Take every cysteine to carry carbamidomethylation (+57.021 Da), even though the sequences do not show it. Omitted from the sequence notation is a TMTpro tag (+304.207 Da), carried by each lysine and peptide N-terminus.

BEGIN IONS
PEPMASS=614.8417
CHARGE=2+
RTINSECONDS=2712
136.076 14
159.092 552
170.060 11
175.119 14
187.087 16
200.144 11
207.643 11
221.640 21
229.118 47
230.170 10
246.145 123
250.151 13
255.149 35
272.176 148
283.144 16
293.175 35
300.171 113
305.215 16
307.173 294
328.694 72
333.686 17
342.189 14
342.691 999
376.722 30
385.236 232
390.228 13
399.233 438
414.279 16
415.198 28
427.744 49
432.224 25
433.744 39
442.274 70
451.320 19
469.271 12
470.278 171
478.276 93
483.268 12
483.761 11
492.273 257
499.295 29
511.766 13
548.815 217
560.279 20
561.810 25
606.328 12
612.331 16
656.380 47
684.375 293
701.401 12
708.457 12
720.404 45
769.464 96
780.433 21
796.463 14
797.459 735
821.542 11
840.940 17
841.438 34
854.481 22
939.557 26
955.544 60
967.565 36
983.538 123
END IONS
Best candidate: HGNALWLN (99%)
Formula: C50[13C]7H86N14[15N]2O14; Theoretical neutral mass: 1227.6685 Da; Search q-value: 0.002; Protein: Propionyl-CoA carboxylase alpha chain, mitochondrial (Pcca, Q91ZA3); Organism: Mus musculus; Peptide ends: one end was not made by the enzyme; Residues whose order the peaks leave open: N3-A4
Assignments:
159.092  immonium W
229.118  y(2)-NH3
246.145  y(2)
272.176  LW-CO internal
300.171  LW internal
305.215  tag ion
333.686  b(4)-H2O(2+)
342.691  b(4)(2+)
390.228  b(5)-H2O(2+)
399.233  b(5)(2+)
414.279  a(1)
415.198  y(3)-NH3
432.224  y(3)
442.274  b(1)
483.268  b(6)-H2O(2+)
483.761  b(6)-NH3(2+)
492.273  b(6)(2+)
499.295  b(2)
548.815  b(7)(2+)
606.328  p-NH3(2+)
656.380  a(4)
684.375  b(4)
769.464  a(5)
780.433  b(5)-NH3
797.459  b(5)
955.544  a(6)
983.538  b(6)

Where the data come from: Organism: Mus musculus. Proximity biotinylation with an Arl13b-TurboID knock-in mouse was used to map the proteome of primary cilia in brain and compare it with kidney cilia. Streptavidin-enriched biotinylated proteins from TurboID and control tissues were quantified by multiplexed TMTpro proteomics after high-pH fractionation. Conditions of this sample: extract: streptavidin-enriched biotinylated proteins; fraction: fraction 9. The sample was digested using trypsin. Which fragmentation method? HCD.